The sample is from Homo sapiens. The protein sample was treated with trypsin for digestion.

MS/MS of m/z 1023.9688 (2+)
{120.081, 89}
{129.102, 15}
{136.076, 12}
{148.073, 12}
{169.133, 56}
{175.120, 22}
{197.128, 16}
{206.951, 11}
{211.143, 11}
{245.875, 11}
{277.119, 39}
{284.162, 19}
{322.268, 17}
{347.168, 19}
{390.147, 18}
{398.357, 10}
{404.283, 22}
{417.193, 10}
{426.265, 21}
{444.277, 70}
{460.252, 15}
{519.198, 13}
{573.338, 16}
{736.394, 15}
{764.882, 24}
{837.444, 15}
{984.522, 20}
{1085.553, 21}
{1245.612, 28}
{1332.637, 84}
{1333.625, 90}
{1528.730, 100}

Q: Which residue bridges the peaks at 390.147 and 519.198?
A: Difference 129.051, in line with glutamate (E) (residue mass 129.043).

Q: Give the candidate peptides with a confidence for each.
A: (pyro)-QMFEPVSC(cam)TFTYLLGDR
Confidence: high, 99%

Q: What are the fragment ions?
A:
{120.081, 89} [imm F]
{129.102, 15} [unknown]
{136.076, 12} [imm Y]
{148.073, 12} [unknown]
{169.133, 56} [int. PV-CO]
{175.120, 22} [y(1)+]
{197.128, 16} [int. PV]
{206.951, 11} [unknown]
{211.143, 11} [unknown]
{245.875, 11} [unknown]
{277.119, 39} [int. FE]
{284.162, 19} [int. PVS]
{322.268, 17} [unknown]
{347.168, 19} [y(3)+]
{390.147, 18} [b(3)+]
{398.357, 10} [unknown]
{404.283, 22} [unknown]
{417.193, 10} [unknown]
{426.265, 21} [unknown]
{444.277, 70} [unknown]
{460.252, 15} [y(4)+]
{519.198, 13} [b(4)+]
{573.338, 16} [y(5)+]
{736.394, 15} [y(6)+]
{764.882, 24} [y(13)++]
{837.444, 15} [y(7)+]
{984.522, 20} [y(8)+]
{1085.553, 21} [y(9)+]
{1245.612, 28} [y(10)+]
{1332.637, 84} [y(11)+]
{1333.625, 90} [unknown]
{1528.730, 100} [y(13)+]

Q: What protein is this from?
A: Persulfide dioxygenase ETHE1, mitochondrial (ETHE1, O95571), residues 27 to 43.